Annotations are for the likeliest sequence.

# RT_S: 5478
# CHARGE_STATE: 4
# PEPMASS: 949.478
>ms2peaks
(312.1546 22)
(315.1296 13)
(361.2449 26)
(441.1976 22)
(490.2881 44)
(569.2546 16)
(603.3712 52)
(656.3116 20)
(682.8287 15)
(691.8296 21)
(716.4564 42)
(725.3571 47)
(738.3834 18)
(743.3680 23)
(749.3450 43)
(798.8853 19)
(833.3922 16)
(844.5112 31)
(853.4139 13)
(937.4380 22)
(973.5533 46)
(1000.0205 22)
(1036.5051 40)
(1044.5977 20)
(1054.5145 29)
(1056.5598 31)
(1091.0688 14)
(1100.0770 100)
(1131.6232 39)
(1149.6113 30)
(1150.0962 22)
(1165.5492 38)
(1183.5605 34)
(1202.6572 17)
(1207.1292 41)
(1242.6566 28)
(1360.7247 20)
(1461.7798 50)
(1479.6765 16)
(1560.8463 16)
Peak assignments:
- 361.2449: y3+
- 490.2881: y4+
- 603.3712: y5+
- 716.4564: y6+
- 844.5112: y7+
- 973.5533: y8+
- 1044.5977: y9+
- 1131.6232: y10+
- 1202.6572: y11+
- 1360.7247: y13+
- 1461.7798: y14+
- 1560.8463: y15+
- 1000.0205: y19++
- 1056.5598: y20++
- 1100.0770: y21++
- 1149.6113: y22++
- 1207.1292: y23++
- 1242.6566: y24++
- 743.3680: b6+
- 1054.5145: b9+
- 1183.5605: b10+
- 656.3116: b11++
- 691.8296: b12++
- 749.3450: b13++
- 798.8853: b14++
- 1091.0688: y21-H2O++
- 312.1546: b3-H2O+
- 441.1976: b4-H2O+
- 569.2546: b5-H2O+
- 725.3571: b6-H2O+
- 937.4380: b8-H2O+
- 1036.5051: b9-H2O+
- 1165.5492: b10-H2O+
- 682.8287: b12-H2O++
- 1479.6765: b13-H2O+
- 833.3922: b15-H2O++
- 315.1296: internal-QAD
Candidate: ESLEQRPDVEQADVSITEAHVTGTASAEQLIETIK (confidence 99%)
Mods: none
Calculated monoisotopic mass: 3793.8858 Da
Matched intensity: 95%
Species: Escherichia coli
Neutral mass: 3793.883 Da
Residues the ladder does not order: E1-R6, P7-V9, T17-H20, G23-T24, T33-K35

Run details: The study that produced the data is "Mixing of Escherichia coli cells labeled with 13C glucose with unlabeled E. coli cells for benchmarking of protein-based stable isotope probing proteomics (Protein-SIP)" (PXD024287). The sample comes from Escherichia coli. Recorded for this sample: strain: K-12; material: cell pellet; medium: M9 minimal medium with glucose. Digestion of the proteins employed trypsin. Precursors were fragmented using HCD; instrument: Q Exactive Plus.